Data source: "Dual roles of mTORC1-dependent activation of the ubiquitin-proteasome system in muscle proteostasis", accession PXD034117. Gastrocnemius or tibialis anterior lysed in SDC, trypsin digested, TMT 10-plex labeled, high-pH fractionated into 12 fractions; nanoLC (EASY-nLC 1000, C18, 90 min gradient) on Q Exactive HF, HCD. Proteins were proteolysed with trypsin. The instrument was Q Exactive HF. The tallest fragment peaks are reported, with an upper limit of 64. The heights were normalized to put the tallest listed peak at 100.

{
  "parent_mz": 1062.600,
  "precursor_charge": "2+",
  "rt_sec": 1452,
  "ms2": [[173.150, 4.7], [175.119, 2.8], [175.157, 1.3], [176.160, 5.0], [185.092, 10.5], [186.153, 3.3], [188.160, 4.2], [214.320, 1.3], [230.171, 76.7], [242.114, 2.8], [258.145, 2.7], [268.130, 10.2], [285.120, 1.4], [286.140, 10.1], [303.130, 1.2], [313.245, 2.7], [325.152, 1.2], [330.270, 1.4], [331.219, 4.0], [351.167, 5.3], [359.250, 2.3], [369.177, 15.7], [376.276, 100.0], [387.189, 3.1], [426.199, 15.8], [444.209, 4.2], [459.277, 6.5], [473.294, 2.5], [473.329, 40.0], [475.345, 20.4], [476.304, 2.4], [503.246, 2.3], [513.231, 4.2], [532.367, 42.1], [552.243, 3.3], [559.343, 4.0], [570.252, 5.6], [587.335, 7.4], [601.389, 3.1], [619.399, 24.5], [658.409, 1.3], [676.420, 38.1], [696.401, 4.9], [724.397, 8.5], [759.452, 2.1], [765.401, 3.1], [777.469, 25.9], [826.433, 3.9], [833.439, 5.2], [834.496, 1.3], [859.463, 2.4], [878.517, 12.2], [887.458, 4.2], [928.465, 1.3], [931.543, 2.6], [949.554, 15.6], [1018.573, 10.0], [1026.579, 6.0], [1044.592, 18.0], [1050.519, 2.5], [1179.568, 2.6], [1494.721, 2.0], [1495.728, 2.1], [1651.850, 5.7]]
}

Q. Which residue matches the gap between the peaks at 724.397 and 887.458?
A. Subtraction gives 163.061, which matches the residue mass of tyrosine (Y) (163.063).

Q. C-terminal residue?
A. Lysine, i.e. K.

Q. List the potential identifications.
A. (+229.16)-TQQHYYEK(+229.16)DPK(+229.16) - fairly high

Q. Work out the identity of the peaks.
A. intact tag 230.17, b1 331.22, y1-NH3 359.25, y1 376.28, b2 459.28, y2 473.33, a3 559.34, b3 587.34, a4 696.40, b4 724.40, YEK(+229.16)D internal 765.40, b9++ 826.43, a5 859.46, b5 887.46, b6 1050.52, b7 1179.57, b9 1651.85

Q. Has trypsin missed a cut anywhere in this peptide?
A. 1: after K8.